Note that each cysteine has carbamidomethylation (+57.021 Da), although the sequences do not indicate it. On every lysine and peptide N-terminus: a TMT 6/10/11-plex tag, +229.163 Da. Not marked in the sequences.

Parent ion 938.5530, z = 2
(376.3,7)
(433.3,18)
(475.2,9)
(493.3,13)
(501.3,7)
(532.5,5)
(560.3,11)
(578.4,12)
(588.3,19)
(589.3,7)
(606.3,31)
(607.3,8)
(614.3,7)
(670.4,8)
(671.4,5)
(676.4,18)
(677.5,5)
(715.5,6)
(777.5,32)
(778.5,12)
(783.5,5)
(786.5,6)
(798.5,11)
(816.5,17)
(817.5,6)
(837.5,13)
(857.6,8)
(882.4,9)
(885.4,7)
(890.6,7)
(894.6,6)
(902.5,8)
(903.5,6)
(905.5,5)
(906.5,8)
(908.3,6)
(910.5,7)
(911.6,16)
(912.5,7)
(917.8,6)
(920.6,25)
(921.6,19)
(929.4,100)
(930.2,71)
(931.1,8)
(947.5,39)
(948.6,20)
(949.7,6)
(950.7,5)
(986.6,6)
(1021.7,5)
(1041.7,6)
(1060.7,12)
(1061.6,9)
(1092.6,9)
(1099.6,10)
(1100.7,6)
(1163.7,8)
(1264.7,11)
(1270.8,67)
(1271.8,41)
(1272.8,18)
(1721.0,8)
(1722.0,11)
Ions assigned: -
Proposed sequence: unidentified
Observed mass: 1875.091 Da

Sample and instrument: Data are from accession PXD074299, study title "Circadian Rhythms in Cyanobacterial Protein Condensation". The sample was sourced from Synechococcus elongatus PCC 7942 = FACHB-805. Proteins were proteolysed with trypsin. Mass spectrometer Orbitrap Fusion Lumos, fragmentation CID. MS2 resolution: low (0.5 m/z tolerance).